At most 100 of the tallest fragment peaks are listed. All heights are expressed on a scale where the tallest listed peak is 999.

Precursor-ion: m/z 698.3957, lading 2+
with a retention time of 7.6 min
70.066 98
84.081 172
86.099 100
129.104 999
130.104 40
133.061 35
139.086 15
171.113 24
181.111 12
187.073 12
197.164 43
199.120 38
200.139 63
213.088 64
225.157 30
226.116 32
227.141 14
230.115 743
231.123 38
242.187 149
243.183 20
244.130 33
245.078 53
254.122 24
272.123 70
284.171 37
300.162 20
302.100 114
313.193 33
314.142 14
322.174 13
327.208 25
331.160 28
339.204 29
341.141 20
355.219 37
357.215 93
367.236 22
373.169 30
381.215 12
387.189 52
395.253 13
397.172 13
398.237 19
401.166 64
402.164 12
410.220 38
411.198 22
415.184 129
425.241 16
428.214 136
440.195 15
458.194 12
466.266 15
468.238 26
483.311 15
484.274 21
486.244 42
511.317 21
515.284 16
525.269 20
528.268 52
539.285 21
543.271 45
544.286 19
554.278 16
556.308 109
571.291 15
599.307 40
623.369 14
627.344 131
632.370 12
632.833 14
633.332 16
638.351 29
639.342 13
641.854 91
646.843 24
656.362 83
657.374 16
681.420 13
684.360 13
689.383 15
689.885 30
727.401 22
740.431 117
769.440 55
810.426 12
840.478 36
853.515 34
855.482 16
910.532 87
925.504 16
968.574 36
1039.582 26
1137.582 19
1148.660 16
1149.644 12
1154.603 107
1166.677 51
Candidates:
#1 LKDEGLIAKPTPN | near certain
Modifications: none
Elemental formula: C62H106N16O20
Monoisotopic mass: 1394.7769 Da
Precursor error: -0.1 ppm
Intensity explained: 61%
Bonds covered: 12 of 12
Protein match: Ornithine aminotransferase, mitochondrial (410582, A0A7M7IW91)
Protein's organism: Apis mellifera
Observed mass: 1394.777 Da
Termini: one end was not made by the enzyme
Residues the ladder does not order: none
Fragment assignments: [(230.115, "y2"), (84.081, "imm K-NH3"), (242.187, "b2"), (428.214, "y4"), (627.344, "y6"), (415.184, "int(DEGL)"), (740.431, "y7"), (302.100, "int(DEG)"), (556.308, "y5"), (1154.603, "y11"), (86.099, "imm L/I"), (70.066, "imm P"), (357.215, "b3"), (641.854, "y12^2+"), (910.532, "y9"), (656.362, "b6"), (213.088, "y2-NH3"), (200.139, "int(AK)"), (769.440, "b7"), (245.078, "int(DE)"), (1166.677, "b11"), (543.271, "b5"), (968.574, "b9"), (840.478, "b8"), (133.061, "y1"), (853.515, "y8"), (244.130, "int(KD)"), (689.885, "p-NH3^2+"), (225.157, "b2-NH3"), (373.169, "int(KDE)"), (638.351, "b6-H2O"), (339.204, "b3-H2O"), (331.160, "y3"), (1039.582, "y10"), (468.238, "b4-H2O"), (327.208, "int(KPT)"), (171.113, "int(GL)"), (539.285, "y5-NH3"), (525.269, "b5-H2O"), (1137.582, "y11-NH3"), (398.237, "int(AKPT)"), (633.332, "y12-NH3^2+"), (657.374, "b6 isotope"), (1148.660, "b11-H2O"), (515.284, "a5"), (689.383, "p-H2O^2+"), (623.369, "b12-H2O^2+"), (639.342, "b6-NH3"), (1149.644, "b11-NH3"), (632.370, "b12^2+"), (187.073, "int(EG)")]

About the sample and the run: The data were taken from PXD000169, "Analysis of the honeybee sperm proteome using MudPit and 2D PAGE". The specimen is from Apis mellifera. Semen from mature males pooled, sperm pelleted by repeated centrifugation in Hayes solution; trypsin digestion; MudPIT: strong cation exchange then C18 reverse-phase HPLC on Agilent QTOF; 2D PAGE spots on C18 with Agilent ion trap. Sample conditions: material: sperm; time: adult male, 2-3 weeks after emergence; method: MudPIT, strong cation exchange then C18, Agilent QTOF. The proteins were cleaved with trypsin.